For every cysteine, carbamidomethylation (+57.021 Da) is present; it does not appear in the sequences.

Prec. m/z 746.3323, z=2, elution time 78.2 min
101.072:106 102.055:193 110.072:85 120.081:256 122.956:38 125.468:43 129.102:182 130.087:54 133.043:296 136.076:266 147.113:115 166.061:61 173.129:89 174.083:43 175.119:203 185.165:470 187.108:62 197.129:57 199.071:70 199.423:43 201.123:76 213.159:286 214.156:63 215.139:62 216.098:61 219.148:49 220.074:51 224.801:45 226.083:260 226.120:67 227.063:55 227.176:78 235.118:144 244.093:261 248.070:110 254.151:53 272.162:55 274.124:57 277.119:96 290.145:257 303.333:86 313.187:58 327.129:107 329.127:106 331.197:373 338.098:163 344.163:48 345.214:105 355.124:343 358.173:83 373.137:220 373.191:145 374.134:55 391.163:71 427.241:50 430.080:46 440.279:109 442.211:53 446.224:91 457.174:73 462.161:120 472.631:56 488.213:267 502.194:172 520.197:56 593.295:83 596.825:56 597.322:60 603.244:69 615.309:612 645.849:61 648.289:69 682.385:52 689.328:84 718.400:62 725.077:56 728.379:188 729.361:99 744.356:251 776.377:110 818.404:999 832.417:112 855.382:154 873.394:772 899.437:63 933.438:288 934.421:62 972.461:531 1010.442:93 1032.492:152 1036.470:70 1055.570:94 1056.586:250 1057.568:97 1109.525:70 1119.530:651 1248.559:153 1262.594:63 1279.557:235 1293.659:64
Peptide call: ENEFVEEPLDDR
Reliability: 0.99
Monoisotopic mass: 1490.6525 Da | Mass error: -1.7 ppm | Bond coverage: 8 of 11 | Precursor neutral mass: 1490.650 Da | Residues the ladder does not order: E1-N2, P8-D10
What each peak is: 873.394 y7 | 1119.530 y9 | 615.309 y5 | 972.461 y8 | 355.124 b3-H2O | 244.093 b2 | 226.083 b2-H2O | 290.145 y2 | 120.081 immonium F | 744.356 y6 | 373.137 b3 | 175.119 y1 | 102.055 a1 | 502.194 b4-H2O | 855.382 y7-H2O | 1248.559 y10 | 391.163 int. NEF | 216.098 a2 | 520.197 b4 | 227.063 b2-NH3

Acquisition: The protein sample was treated with trypsin for digestion. Acquired with HCD fragmentation.